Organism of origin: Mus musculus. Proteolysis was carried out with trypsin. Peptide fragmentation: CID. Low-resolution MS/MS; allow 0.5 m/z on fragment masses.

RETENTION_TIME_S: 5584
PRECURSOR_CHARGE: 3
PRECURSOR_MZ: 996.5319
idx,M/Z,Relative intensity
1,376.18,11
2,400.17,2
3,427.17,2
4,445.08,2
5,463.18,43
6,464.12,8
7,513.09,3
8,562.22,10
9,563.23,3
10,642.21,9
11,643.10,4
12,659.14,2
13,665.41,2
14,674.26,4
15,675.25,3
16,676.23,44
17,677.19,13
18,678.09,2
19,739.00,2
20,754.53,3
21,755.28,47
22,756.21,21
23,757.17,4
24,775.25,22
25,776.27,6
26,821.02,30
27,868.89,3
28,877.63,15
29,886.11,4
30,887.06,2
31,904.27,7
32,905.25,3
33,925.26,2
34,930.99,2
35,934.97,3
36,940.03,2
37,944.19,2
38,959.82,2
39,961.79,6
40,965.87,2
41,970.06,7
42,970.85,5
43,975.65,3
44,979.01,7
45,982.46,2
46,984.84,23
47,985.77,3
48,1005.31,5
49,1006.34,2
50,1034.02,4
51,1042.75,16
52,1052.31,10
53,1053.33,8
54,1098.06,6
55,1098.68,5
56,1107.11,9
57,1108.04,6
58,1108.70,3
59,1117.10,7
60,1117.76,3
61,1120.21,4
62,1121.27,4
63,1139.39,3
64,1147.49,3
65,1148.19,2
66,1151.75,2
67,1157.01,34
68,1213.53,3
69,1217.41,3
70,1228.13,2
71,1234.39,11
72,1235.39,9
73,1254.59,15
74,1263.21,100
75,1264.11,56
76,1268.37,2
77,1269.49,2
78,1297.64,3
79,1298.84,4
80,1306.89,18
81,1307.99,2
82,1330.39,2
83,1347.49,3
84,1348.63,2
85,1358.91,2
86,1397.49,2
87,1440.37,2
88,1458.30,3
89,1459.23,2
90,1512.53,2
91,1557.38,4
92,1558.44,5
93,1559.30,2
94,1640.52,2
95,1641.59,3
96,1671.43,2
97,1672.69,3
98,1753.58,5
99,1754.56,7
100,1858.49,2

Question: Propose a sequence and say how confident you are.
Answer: [+229.1629]-GLIEIPSLSEENEINDTEVNVSK[+229.1629]
Certainty: 0.99
Lower-ranked matches: n/a

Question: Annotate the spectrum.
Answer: 1263.21 -> b21 2+, 755.28 -> b5, 676.23 -> y4, 463.18 -> y2, 1157.01 -> b19 2+, 821.02 -> b13 2+, 775.25 -> y5, 1306.89 -> b22 2+, 1042.75 -> b17 2+, 1254.59 -> b21-NH3 2+ or b21-H2O 2+, 877.63 -> b14 2+, 677.19 -> y4 isotope, 1234.39 -> y9, 376.18 -> y1, 1052.31 -> b8, 562.22 -> y3, 642.21 -> b4, 1235.39 -> y9 isotope, 1107.11 -> b18 2+, 1053.33 -> b8 isotope, 464.12 -> y2 isotope, 904.27 -> y6, 1117.10 -> y18 2+, 776.27 -> y5 isotope, 1005.31 -> y7, 643.10 -> b4 isotope, 674.26 -> y10 2+, 513.09 -> b3, 905.25 -> y6 isotope, 1213.53 -> b20 2+, 1217.41 -> y9-NH3, 563.23 -> y3 isotope, 1347.49 -> y10, 1348.63 -> y10 isotope, 1006.34 -> y7 isotope, 400.17 -> b2

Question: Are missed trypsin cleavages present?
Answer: It has none.

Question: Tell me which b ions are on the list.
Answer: b2, b3, b4, b5, b8, b13, b14, b17, b18, b19, b20, b21 and b22.

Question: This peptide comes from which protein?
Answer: Activator of 90 kDa heat shock protein ATPase homolog 2 (Ahsa2, Q8N9S3), residues 102 to 124.